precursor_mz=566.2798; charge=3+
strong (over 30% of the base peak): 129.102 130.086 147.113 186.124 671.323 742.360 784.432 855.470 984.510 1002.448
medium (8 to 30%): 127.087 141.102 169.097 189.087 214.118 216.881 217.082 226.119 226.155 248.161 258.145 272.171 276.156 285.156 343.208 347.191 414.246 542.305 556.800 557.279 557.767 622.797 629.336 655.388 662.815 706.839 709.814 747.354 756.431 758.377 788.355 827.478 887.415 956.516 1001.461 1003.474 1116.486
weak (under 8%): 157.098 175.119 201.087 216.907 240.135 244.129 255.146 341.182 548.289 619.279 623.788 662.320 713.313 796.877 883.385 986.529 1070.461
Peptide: NVAAPKDNEESQAAPR
Confidence: confident
Mods: none; Formula: C69H113N23O27; Theoretical neutral mass: 1695.8176 Da; Share of listed intensity explained: 40%; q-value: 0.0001; Species: Mus musculus; Observed mass: 1695.818 Da; Order taken from the database: N1-V2
Assigned peaks: 175.119 -> y1 | 186.124 -> a2 | 214.118 -> b2 | 240.135 -> internal-AAP | 255.146 -> y2-NH3 | 272.171 -> y2 | 285.156 -> b3 | 341.182 -> internal-PKD | 343.208 -> y3 | 414.246 -> y4 | 542.305 -> y5 | 622.797 -> y11(2+) | 629.336 -> y6 | 662.320 -> y12-H2O(2+) | 662.815 -> y12-NH3(2+) | 671.323 -> y12(2+) | 706.839 -> y13(2+) | 713.313 -> internal-PKDNEE | 742.360 -> y14(2+) | 758.377 -> y7 | 887.415 -> y8 | 1001.461 -> y9 | 1116.486 -> y10

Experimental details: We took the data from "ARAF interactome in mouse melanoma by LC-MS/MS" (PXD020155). The sample was prepared from Mus musculus. Protein digestion was performed with trypsin. The fragmentation method was HCD, and the measurements were made on Q Exactive HF-X.